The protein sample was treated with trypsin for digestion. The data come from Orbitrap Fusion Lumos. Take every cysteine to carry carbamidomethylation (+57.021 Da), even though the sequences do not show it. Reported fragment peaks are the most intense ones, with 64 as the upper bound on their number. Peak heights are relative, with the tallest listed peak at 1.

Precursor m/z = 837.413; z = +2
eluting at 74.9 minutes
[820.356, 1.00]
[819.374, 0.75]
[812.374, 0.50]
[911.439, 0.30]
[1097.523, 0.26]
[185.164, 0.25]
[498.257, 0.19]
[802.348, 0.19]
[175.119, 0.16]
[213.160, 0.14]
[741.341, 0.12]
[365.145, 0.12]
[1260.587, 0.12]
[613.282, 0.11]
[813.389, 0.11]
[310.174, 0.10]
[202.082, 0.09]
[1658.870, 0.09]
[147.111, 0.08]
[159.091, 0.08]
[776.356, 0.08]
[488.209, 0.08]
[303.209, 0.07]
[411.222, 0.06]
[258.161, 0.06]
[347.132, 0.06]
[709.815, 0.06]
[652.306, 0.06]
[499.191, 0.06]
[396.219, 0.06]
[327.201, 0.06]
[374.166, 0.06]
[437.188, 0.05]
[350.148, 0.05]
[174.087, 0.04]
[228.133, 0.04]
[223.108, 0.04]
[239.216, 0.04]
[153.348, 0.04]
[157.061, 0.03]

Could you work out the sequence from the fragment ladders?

The precursor's neutral mass is 1672.811 Da, given m/z 837.413 and charge 2+.

y ladder, starting at 19.018 for water plus a proton, read from the C-terminus:
y1 147.111: +128.093 = K
y2 310.174: +163.063 = Y
y3 411.222: +101.048 = T
y4 498.257: +87.035 = S
y5 613.282: +115.025 = D
y6 741.341: +128.059 = Q
y7 812.374: +71.033 = A
y8 911.439: +99.065 = V
y9 1097.523: +186.084 = W
y10 1260.587: +163.064 = Y
The gap from the last y ion to the whole peptide (MH+) is 413.23, which corresponds to residues not identified by this step

Series: b; read from: N-terminus; start: a proton (1.007):
b2 213.160: +212.153 = a gap that fits L/I + V (order open)
b3 327.201: +114.041 = N

From b 327.201, y 1260.587 and the neutral mass: 87.04 = S

These singly charged ions give only part of the sequence: <gap 212.153>NSYWVAQDSTYK.

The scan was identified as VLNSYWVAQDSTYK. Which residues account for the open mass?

212.153 Da is VL, whose residues add up to 212.152.
The peptide's calculated mass is 1672.810 Da.

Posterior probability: 0.99
Labelled peaks: y1 at 147.111 | immonium W at 159.091 | int. NS-CO at 174.087 | a2 at 185.164 | int. NS at 202.082 | b2 at 213.160 | int. LN at 228.133 | y2 at 310.174 | b3 at 327.201 | int. NSY-H2O at 347.132 | int. YW at 350.148 | int. NSY at 365.145 | b4-H2O at 396.219 | y3 at 411.222 | y4 at 498.257 | y5 at 613.282 | y6 at 741.341 | y7 at 812.374 | y8 at 911.439 | y9 at 1097.523 | y10 at 1260.587